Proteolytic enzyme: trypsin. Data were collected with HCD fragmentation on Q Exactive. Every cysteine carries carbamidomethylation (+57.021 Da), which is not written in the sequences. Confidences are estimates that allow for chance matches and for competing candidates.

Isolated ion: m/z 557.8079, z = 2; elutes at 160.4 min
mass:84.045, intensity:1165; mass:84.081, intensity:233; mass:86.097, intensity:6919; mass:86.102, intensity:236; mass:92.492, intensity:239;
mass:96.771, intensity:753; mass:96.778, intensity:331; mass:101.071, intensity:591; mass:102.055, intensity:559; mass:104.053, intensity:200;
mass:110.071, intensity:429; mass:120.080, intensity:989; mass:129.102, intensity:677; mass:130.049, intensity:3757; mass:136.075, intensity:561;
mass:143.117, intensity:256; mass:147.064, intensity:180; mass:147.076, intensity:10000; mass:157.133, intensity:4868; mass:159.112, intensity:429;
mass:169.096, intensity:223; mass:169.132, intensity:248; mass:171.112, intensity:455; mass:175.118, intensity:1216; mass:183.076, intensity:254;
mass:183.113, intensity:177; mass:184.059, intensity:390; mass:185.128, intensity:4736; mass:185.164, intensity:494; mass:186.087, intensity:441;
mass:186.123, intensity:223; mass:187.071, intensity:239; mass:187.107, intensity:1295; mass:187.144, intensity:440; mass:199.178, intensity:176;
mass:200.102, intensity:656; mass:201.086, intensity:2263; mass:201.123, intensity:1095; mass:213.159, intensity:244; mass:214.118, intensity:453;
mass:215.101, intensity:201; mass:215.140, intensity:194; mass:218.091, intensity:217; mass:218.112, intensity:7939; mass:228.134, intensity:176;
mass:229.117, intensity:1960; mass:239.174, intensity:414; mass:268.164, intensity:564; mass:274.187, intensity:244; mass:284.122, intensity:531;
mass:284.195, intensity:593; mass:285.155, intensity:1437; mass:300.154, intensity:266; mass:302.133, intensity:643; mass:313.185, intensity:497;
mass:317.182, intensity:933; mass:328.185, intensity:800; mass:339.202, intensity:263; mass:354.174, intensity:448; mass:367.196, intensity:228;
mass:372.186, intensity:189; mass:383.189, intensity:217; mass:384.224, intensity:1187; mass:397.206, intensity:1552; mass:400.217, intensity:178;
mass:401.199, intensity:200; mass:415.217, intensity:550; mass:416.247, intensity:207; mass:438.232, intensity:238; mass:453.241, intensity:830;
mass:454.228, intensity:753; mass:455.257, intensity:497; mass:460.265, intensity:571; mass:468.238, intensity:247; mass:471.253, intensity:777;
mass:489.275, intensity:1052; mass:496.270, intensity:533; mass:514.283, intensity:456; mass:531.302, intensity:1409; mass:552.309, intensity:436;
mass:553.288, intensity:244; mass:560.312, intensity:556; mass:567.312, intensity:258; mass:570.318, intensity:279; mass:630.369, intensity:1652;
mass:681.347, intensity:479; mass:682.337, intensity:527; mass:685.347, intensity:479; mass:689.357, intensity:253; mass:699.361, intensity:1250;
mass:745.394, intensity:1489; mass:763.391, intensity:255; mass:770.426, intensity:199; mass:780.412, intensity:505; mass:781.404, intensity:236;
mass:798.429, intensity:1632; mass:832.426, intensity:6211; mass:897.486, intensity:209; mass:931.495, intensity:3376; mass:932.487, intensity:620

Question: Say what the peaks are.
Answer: 147.08 (y1 +Q) | 218.11 (y2 +A) | 317.18 (y3 +V) | 416.25 (y4 +V) | 229.12 (b2 +LD) | 328.19 (b3 +V) | 415.22 (b4 +S) | 514.28 (b5 +V) | 699.36 (b7 +AN) | 798.43 (b8 +V) | 130.05 (y1-17) | 200.10 (y2-18) | 201.09 (y2-17) | 300.15 (y3-17) | 397.21 (b4-18) | 496.27 (b5-18) | 567.31 (b6-18) | 681.35 (b7-18) | 682.34 (b7-17) | 780.41 (b8-18) | 781.40 (b8-17) | 201.12 (a2) | 143.12 (int. VA-28) | 159.11 (int. VS-28) | 169.10 (int. VS-18) | 171.11 (int. VA) | 186.09 (int. AN) | 186.12 (int. NV-28) | 187.11 (int. VS) | 214.12 (int. NV) | 215.10 (int. DV) | 284.12 (int. DVS-18) | 285.16 (int. VAN) | 302.13 (int. DVS) | 313.19 (int. NVV) | 372.19 (int. SVAN) | 384.22 (int. VANV) | 401.20 (int. DVSV) | 84.05 (Q-17 immonium) | 86.10 (L/I immonium) | 101.07 (Q immonium)

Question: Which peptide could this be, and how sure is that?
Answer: LDVSVANVVAQ
Confidence: 0.99

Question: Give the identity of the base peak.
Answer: The signal at m/z 147.076 corresponds to y1, namely the last residue (Q), charge 1+.